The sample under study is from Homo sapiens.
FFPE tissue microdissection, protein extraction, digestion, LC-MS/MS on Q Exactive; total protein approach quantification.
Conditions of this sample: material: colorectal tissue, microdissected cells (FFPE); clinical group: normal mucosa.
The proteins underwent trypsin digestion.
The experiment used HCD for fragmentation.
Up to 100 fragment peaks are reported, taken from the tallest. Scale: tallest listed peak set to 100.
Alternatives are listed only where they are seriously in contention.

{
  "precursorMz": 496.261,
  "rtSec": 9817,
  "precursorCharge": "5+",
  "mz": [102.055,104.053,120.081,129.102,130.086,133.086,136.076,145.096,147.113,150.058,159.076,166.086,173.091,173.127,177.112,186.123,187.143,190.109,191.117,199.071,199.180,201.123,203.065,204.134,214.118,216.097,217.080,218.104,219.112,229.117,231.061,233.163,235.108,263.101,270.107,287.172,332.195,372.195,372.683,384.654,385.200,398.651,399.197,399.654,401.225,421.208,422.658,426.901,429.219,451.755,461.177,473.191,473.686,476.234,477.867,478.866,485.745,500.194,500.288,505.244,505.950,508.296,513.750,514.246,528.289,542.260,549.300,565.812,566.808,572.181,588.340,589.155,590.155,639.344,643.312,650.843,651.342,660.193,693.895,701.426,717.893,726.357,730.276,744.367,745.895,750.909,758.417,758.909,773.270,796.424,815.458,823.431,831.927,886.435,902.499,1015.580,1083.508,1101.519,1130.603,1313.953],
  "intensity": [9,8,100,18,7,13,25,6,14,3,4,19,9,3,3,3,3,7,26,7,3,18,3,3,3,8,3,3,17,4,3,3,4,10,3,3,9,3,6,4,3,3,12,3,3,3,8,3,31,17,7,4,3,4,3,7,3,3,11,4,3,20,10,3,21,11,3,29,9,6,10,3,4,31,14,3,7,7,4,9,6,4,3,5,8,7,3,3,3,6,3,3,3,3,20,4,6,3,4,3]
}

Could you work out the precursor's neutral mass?
2476.269 Da, obtained as 5 × (m/z − 1.00728).

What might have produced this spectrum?
RGTGGVDTAATGGVFDISNLDRLGK
Posterior probability: 0.99

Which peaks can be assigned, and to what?
y1 147.113
y2 204.134
y5 588.340
y6 701.426
y7 815.458
y8 902.499
y8++ 451.755
y9 1015.580
y9++ 508.296
y10 1130.603
y10++ 565.812
y11++ 639.344
y14++ 745.895
y15++ 796.424
y16++ 831.927
b4 372.195
b5 429.219
b6 528.289
b7 643.312
b8 744.367
b8++ 372.683
b10 886.435
b13 1101.519
y1-H2O 129.102
y1-NH3 130.086
y2-H2O 186.123
y16-NH3++ 823.431
b8-H2O 726.357
b9-H2O++ 399.197
b12-H2O++ 513.750
b12-NH3++ 514.246
b13-H2O 1083.508
b13-H2O++ 542.260
a5 401.225
a6 500.288
TA-CO internal 145.096
GT internal 159.076
TA internal 173.091
IS-CO internal 173.127
DT-H2O internal 199.071
IS internal 201.123
GGV internal 214.118
GTG internal 216.097
DT internal 217.080
DI internal 229.117
FD-CO internal 235.108
FD internal 263.101
Imm-F 120.081

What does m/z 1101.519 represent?
The peak at m/z 1101.519 is b13: the first 13 residues (RGTGGVDTAATGG), charge 1+.